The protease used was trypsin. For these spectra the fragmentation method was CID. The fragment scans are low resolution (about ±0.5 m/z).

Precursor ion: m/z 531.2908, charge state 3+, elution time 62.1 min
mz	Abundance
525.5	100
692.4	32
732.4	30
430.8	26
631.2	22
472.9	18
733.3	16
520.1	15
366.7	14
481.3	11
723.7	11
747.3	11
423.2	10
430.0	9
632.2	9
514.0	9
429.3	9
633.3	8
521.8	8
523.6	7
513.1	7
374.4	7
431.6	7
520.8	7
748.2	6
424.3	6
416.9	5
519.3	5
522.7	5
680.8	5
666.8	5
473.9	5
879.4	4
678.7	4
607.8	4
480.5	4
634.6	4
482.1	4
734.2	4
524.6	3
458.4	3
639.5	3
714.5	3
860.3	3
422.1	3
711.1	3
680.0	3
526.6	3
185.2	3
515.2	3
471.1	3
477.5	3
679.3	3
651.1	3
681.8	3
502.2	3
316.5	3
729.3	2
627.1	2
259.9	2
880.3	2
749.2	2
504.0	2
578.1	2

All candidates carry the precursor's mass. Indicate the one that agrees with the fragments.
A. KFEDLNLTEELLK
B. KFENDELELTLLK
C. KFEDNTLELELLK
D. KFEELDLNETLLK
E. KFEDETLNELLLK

A; KFEDLNLTEELLK. Compare the matched b and y ions: 17 for A, 7 for B, 9 for C, 6 for D and 7 for E.

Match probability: 0.99
Assignments: 502.2 (y4); 631.2 (y5); 366.7 (y6++); 423.2 (y7++); 520.1 (b4); 747.3 (b6); 860.3 (b7); 430.8 (b7++); 481.3 (b8++); 666.8 (b11++); 729.3 (b6-H2O); 732.4 (y6 or y12++); 525.5 (p-H2O+++); 632.2 (y5 iso1); 748.2 (b6 iso1)